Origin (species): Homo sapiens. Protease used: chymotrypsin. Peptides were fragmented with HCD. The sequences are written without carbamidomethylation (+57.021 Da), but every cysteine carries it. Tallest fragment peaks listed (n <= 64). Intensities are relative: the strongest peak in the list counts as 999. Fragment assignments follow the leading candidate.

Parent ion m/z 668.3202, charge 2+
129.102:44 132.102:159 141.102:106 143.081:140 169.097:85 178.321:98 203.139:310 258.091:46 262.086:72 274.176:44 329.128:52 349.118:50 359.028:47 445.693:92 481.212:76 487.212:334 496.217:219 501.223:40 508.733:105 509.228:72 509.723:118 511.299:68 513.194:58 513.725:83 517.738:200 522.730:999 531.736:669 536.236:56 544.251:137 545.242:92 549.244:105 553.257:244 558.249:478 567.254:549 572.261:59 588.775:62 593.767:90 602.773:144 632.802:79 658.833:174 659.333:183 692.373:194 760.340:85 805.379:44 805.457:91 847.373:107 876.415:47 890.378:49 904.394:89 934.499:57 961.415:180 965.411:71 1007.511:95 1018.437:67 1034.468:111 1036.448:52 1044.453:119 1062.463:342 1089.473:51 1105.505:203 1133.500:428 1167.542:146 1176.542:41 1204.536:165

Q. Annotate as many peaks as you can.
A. [(132.102, "y1"), (203.139, "y2"), (274.176, "y3"), (1007.511, "y11"), (1167.542, "y12"), (632.802, "y13^2"), (169.097, "b2"), (329.128, "b3"), (572.261, "b5"), (760.340, "b7"), (847.373, "b8"), (904.394, "b9"), (961.415, "b10"), (481.212, "b10^2"), (1062.463, "b11"), (531.736, "b11^2"), (1133.500, "b12"), (567.254, "b12^2"), (1204.536, "b13"), (602.773, "b13^2"), (659.333, "y8-H2O"), (1044.453, "b11-H2O"), (522.730, "b11-H2O^2"), (558.249, "b12-H2O^2"), (593.767, "b13-H2O^2"), (141.102, "a2"), (1034.468, "a11"), (1105.505, "a12"), (1176.542, "a13"), (143.081, "AA internal"), (258.091, "PC internal"), (501.223, "PCSR internal")]

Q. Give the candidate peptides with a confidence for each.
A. APCSRSTSGGTAAL (almost certain, 99%)

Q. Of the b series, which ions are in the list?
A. b2, b3, b5, b7, b8, b9, b10, b11, b12 and b13.

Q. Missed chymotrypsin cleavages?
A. None.